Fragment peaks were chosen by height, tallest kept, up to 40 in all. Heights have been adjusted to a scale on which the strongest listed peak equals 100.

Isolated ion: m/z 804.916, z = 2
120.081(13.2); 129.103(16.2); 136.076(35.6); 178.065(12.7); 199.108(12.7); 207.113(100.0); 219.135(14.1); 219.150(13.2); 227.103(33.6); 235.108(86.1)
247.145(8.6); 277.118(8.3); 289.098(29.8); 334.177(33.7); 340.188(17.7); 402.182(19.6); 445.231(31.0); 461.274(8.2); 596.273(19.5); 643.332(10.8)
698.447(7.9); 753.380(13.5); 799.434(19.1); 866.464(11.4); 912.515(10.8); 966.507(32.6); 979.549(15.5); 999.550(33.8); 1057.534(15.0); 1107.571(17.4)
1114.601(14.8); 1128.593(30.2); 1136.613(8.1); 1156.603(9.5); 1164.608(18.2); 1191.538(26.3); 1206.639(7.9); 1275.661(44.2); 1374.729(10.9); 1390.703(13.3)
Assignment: AYVFESLRPTPELS
Certainty: almost certain, 99%
Intensity explained: 72% | Peptide ends: one end was not made by the enzyme | Residues the ladder does not order: A1-Y2, P9-T10, P11-E12, L13-S14
Fragment assignments: 219.14 (y2); 445.23 (y4); 643.33 (y6); 799.43 (y7); 912.52 (y8); 999.55 (y9); 1128.59 (y10); 1275.66 (y11); 1374.73 (y12); 235.11 (b2); 334.18 (b3); 966.51 (b8); 1164.61 (b10); 1390.70 (b12); 207.11 (a2); 1136.61 (a10); 199.11 (int PT); 219.15 (int VF-CO); 227.10 (int PE); 247.15 (int VF); 277.12 (int FE); 340.19 (int PEL); 120.08 (imm. F); 136.08 (imm. Y)

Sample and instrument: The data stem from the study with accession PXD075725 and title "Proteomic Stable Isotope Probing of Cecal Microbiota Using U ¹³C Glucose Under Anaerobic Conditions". Proteomic stable isotope probing was used to identify active members of mouse cecal microbiota that assimilate carbon from glucose. Cecal microbiota were incubated anaerobically in deoxygenated M9 medium with 100% U-13C glucose, and proteins were analysed by metaproteomics to measure 13C incorporation. The digesting enzyme was trypsin. Mass spectrometer Orbitrap Fusion Lumos, fragmentation HCD.